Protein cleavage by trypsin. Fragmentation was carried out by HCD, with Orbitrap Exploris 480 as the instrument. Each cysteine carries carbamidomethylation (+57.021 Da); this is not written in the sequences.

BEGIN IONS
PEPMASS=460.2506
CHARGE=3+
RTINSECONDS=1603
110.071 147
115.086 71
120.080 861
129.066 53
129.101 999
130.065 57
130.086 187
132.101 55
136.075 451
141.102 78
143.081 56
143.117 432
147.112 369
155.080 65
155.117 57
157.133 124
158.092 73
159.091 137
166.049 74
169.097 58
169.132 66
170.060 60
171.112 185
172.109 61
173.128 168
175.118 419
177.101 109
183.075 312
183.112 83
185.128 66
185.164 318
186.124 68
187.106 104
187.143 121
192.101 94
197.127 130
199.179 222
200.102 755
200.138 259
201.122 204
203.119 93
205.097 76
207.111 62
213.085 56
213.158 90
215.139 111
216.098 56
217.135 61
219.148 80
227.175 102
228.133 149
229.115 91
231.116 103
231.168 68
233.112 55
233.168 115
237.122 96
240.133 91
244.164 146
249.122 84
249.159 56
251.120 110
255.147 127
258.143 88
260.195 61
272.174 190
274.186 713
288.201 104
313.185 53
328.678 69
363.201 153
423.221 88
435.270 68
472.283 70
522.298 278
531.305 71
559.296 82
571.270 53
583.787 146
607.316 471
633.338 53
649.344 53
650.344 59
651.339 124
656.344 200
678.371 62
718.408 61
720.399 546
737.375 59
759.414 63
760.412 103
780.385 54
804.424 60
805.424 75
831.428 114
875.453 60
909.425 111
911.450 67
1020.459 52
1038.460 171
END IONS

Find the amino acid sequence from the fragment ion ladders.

The precursor sits at m/z 460.2506 with charge 3+, so the neutral mass is 1377.730 Da.

y ladder (C-terminus first), start = water + proton (19.018):
y1 175.118: +156.100 = R
y2 288.201: +113.083 = L/I
y3 435.270: +147.069 = F
y4 522.298: +87.028 = S
y5 651.339: +129.041 = E
y6 780.385: +129.046 = E
y7 909.425: +129.040 = E
y8 1038.460: +129.035 = E
Whole peptide (MH+) minus the last y ion: 340.28 = a gap (residues unknown)

Together the steps give [gap 340.28]EEEESFLR, with each open stretch written as its mass. L is written for L/I.

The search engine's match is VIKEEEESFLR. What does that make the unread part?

340.28 Da is VIK, whose residues add up to 340.247.
Peptide mass: 1377.714 Da (calculated).

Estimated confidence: 0.90
Explained peaks: Imm-F at 120.080, y1-17 at 158.092, y1 at 175.118, a2 at 185.164, b2 at 213.158, y2 at 288.201, y3 at 435.270, y4 at 522.298, y9^2+ at 583.787, y5-18 at 633.338, y5 at 651.339, y6 at 780.385, y7 at 909.425, y8-18 at 1020.459, y8 at 1038.460